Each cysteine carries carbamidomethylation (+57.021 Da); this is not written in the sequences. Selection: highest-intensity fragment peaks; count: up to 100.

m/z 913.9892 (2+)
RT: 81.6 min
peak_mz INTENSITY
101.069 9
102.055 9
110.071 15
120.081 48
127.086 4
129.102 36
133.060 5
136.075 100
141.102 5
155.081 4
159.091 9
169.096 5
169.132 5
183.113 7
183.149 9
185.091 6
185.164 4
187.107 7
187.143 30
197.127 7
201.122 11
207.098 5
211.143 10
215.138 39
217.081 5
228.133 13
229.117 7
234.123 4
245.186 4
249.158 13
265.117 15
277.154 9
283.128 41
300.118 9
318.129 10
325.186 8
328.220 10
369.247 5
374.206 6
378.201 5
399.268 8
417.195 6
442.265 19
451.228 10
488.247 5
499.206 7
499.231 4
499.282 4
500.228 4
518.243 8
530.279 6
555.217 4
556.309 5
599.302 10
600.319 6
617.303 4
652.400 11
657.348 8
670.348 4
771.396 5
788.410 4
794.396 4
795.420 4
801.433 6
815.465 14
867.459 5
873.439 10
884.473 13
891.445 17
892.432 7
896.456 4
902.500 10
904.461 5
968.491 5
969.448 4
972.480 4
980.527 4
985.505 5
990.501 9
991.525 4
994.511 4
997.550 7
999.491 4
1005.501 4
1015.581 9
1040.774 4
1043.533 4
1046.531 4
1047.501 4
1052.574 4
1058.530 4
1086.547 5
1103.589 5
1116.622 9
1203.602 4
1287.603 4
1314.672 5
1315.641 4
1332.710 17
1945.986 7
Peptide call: TILNPIYSITTDVLYT
Probability: 99%
Other possibilities: none
Chemical formula: C85H135N17O27
Theoretical neutral mass: 1825.9713 Da
Precursor error: -4.1 ppm
Intensity explained: 42%
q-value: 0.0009
Protein: Heterogeneous nuclear ribonucleoprotein L (Hnrnpl, Q8R081)
Protein positions: 195-210
Species: Mus musculus
Peak identities:
m/z 136.075: Y immonium
m/z 283.128: y2
m/z 215.138: b2
m/z 187.143: a2
m/z 442.265: b4
m/z 1332.710: b12
m/z 265.117: y2-H2O
m/z 815.465: b7
m/z 652.400: b6
m/z 318.129: int. TTD
m/z 902.500: b8
m/z 328.220: b3
m/z 1015.581: b9
m/z 1116.622: b10
m/z 102.055: y1-H2O
m/z 300.118: int. TTD-H2O
m/z 325.186: int. LNP
m/z 197.127: b2-H2O
m/z 374.206: int. PIY
m/z 417.195: int. TTDV
m/z 378.201: y3-H2O
m/z 488.247: int. NPIY
m/z 794.396: y7-H2O
m/z 994.511: y9-H2O

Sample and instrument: Species sampled: Mus musculus. Experimental condition: extract: 80% acetonitrile supernatant, HLB solid phase extraction, reduced and alkylated peptides. Prep note: protease digestion skipped. Tandem mass spectra were obtained on Q Exactive.